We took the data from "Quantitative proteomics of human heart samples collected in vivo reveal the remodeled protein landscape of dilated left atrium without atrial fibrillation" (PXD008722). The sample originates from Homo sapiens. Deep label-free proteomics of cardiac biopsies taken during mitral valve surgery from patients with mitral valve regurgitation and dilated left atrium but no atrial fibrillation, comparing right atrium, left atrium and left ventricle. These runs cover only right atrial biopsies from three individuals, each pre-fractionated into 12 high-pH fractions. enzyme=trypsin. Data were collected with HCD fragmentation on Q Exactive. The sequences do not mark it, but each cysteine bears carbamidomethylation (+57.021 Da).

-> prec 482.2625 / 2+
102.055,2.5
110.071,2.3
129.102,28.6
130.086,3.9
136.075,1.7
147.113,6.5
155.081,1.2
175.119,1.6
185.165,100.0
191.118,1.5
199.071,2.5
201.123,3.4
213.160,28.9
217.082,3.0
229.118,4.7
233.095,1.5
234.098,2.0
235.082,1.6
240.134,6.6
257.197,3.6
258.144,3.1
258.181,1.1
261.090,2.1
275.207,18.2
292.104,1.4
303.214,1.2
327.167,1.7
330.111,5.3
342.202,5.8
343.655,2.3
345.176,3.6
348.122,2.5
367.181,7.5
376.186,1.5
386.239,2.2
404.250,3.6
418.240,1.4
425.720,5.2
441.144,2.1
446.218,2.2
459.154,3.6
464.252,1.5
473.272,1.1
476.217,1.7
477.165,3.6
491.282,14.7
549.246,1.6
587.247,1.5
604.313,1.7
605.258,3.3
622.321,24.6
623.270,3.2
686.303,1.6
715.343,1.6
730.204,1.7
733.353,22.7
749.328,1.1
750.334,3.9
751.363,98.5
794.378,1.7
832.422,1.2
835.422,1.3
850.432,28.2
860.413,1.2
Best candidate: LVEMSEKK
Probability correct: 99%
Mods: none
Formula: C41H74N10O14S
Theoretical neutral mass: 962.5107 Da
Matched intensity: 90%
Bond coverage: 7 of 7
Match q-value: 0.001
Organism: Homo sapiens
Precursor neutral mass: 962.510 Da
Residues the ladder does not order: none
Explained peaks: 102.055 -> imm E | 129.102 -> y1-H2O | 130.086 -> y1-NH3 | 147.113 -> y1 | 185.165 -> a2 | 199.071 -> internal SE-H2O | 201.123 -> internal VE-CO | 213.160 -> b2 | 217.082 -> internal SE | 229.118 -> internal VE | 233.095 -> internal EM-CO | 240.134 -> internal EK-H2O | 257.197 -> y2-H2O | 258.144 -> internal EK | 258.181 -> y2-NH3 | 261.090 -> internal EM | 275.207 -> y2 | 327.167 -> internal SEK-H2O | 330.111 -> internal EMS-H2O | 342.202 -> b3 | 345.176 -> internal SEK | 348.122 -> internal EMS | 367.181 -> y6-H2O++ | 376.186 -> y6++ | 386.239 -> y3-H2O | 404.250 -> y3 | 425.720 -> y7++ | 473.272 -> y4-H2O | 476.217 -> internal MSEK | 477.165 -> internal EMSE | 491.282 -> y4 | 604.313 -> y5-H2O | 622.321 -> y5 | 733.353 -> y6-H2O | 751.363 -> y6 | 832.422 -> y7-H2O | 850.432 -> y7